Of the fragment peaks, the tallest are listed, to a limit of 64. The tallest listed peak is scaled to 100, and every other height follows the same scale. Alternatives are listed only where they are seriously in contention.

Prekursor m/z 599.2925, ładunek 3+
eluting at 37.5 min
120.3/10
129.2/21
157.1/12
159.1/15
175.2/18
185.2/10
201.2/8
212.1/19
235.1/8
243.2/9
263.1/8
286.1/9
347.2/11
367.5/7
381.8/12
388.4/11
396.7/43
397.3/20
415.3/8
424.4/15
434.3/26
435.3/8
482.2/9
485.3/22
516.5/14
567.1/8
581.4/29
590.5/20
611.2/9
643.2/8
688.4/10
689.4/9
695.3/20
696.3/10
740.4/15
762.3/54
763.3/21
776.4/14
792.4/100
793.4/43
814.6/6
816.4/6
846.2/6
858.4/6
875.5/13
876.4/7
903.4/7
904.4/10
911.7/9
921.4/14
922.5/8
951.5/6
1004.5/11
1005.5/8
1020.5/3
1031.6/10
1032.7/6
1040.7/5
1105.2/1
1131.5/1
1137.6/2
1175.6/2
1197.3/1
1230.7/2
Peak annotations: y(1)-H2O (157.1); y(1) (175.2); a(2) (235.1); b(2) (263.1); y(3) (347.2); b(7)^2 (381.8); y(7)^2 (396.7); y(4) (434.3); y(4) iso1 (435.3); y(5) (581.4); y(6) (695.3); y(6) iso1 (696.3); b(7) (762.3); b(7) iso1 (763.3); y(7) (792.4); y(7) iso1 (793.4); b(8)-NH3 (858.4); b(8) (875.5); b(8) iso1 (876.4); y(8)-H2O (903.4); y(8)-NH3 (904.4); y(8) (921.4); y(8) iso1 (922.5); b(9) (1004.5); b(9) iso1 (1005.5)
Interpretation: FDAKGNEIEPNFSATR
Est. probability: 0.99
Other candidates: none
Modified residues: none | Explained intensity: 58% | Taxon: Homo sapiens | Observed mass: 1794.856 Da | Residues the ladder does not order: F1-D2, A3-E7, A14-T15

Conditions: The sample comes from Homo sapiens. The study asks whether the two splice isoforms of CDC42, the ubiquitous (CDC42u) and the brain isoform (CDC42b), bind different partners. GFP-tagged constitutively active forms of each isoform, and a GFP-only control, were expressed in HEK cells and pulled down with GFP-Trap beads. Co-precipitated proteins were identified by LC-MS/MS with 4 replicates per condition. Recorded for this sample: strain: HEK; material: cell lysate; extract: GFP-Trap immunoprecipitation, on-bead trypsin/LysC digest; time: 2 days after transfection. The digesting enzyme was trypsin. The instrument was Orbitrap Fusion, and the fragmentation method was HCD. The fragment scans are low resolution (about ±0.5 m/z).